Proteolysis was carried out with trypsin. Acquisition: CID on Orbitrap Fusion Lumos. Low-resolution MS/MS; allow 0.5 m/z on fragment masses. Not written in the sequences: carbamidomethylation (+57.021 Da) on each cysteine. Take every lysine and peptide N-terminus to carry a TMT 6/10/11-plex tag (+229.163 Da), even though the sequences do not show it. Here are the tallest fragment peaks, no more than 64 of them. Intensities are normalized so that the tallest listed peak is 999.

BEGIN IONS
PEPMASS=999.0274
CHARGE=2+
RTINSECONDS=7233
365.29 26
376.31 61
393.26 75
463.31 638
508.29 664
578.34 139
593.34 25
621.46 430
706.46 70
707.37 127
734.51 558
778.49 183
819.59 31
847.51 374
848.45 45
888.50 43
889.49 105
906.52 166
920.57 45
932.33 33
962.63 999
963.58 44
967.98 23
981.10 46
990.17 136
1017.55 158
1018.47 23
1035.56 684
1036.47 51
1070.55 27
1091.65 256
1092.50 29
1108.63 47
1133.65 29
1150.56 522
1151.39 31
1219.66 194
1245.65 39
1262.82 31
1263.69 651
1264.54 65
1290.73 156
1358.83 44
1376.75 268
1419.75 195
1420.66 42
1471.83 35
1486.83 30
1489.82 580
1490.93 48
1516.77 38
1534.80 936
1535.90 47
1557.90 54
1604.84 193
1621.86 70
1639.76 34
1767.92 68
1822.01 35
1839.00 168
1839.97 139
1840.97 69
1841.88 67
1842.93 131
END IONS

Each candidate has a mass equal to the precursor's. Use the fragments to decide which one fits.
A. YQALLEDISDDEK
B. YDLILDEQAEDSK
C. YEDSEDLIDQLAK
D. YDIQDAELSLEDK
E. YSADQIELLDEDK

B
Ion matches (b and y): 5 for A, 24 for B, 5 for C, 10 for D and 7 for E.

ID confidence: 0.99
Fragment annotation:
a1	365.29
y1	376.31
b1	393.26
y2	463.31
b2	508.29
y3	578.34
a3	593.34
b3	621.46
a4	706.46
y4	707.37
b4	734.51
y5	778.49
a5	819.59
b5	847.51
b5 M+1	848.45
y6-H2O	888.50
y6-NH3	889.49
y6	906.52
b6	962.63
b6 M+1	963.58
precursor-H2O++	990.17
y7-H2O	1017.55
y7	1035.56
y7 M+1	1036.47
b7	1091.65
b7 M+1	1092.50
y8-NH3	1133.65
y8	1150.56
y8 M+1	1151.39
b8	1219.66
y9-H2O	1245.65
a9	1262.82
y9	1263.69
y9 M+1	1264.54
b9	1290.73
y10-H2O	1358.83
y10	1376.75
b10	1419.75
b10 M+1	1420.66
y11-H2O	1471.83
y11	1489.82
y11 M+1	1490.93
b11-H2O	1516.77
b11	1534.80
b11 M+1	1535.90
y12	1604.84
b12	1621.86